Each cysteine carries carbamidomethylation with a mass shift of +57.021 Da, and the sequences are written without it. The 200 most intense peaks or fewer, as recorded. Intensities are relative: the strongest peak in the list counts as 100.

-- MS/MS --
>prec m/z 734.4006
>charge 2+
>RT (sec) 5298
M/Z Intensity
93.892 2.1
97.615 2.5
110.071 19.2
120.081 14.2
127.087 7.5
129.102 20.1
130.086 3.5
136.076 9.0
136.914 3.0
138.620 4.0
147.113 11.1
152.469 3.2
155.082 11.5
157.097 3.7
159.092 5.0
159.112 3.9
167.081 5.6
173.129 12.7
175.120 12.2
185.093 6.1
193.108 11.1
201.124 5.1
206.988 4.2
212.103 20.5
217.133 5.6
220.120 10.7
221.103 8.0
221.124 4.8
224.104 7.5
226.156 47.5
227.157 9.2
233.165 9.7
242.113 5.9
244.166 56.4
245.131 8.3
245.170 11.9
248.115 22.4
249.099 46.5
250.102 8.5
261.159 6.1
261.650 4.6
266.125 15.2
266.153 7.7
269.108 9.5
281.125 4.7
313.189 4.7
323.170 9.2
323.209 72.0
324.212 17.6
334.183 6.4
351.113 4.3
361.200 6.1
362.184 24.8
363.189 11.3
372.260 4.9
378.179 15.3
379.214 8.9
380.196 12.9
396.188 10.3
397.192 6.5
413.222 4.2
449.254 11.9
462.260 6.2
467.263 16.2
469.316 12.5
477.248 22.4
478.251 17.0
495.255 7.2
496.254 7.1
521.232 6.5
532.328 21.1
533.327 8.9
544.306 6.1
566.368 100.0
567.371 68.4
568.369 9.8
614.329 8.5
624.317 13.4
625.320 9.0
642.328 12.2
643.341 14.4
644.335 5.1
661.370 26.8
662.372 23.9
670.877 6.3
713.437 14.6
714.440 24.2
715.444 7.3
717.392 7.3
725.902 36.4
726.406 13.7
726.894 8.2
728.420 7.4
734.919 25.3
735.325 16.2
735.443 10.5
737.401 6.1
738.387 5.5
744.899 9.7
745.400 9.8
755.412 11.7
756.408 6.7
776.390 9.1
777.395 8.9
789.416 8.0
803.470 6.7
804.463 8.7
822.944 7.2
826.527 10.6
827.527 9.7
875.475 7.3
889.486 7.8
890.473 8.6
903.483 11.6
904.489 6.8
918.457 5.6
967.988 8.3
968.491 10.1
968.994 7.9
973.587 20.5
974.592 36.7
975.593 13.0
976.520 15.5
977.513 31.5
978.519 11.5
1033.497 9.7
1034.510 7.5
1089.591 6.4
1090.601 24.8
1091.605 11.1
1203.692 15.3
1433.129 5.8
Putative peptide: QHLLSIDEPLFR
Estimated probability: 0.99
Competing matches: none
Theoretical neutral mass: 1466.7882 Da
Bond coverage: 8 of 11
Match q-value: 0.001
Source protein: E3 ubiquitin-protein ligase RNF213 (RNF213, Q63HN8)
Neutral mass: 1466.787 Da
Order not shown by the fragments: Q1-H2, P9-F11
Ions assigned: 110.071 is imm. H, 120.081 is imm. F, 175.120 is y1, 248.115 is b2-H2O, 249.099 is b2-NH3, 250.102 is b2-NH3 isotope, 266.125 is b2, 361.200 is b3-H2O, 362.184 is b3-NH3, 363.189 is b3-NH3 isotope, 379.214 is b3, 380.196 is y6-NH3++, 532.328 is y4, 533.327 is y4 isotope, 644.335 is y5-NH3, 661.370 is y5, 725.902 is prec-NH3++, 726.406 is prec-NH3++ isotope, 776.390 is y6, 777.395 is y6 isotope, 789.416 is b7-H2O, 889.486 is y7, 918.457 is b8-H2O, 976.520 is y8, 1089.591 is y9

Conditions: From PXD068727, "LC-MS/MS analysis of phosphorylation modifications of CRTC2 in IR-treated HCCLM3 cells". Sample: Homo sapiens. Sample conditions: strain: HCCLM3; material: cells; treatment: ionizing irradiation; extract: CRTC2 pull-down, tryptic digest. Protease: trypsin. Peptides were fragmented with HCD and the spectra were recorded on Orbitrap Eclipse.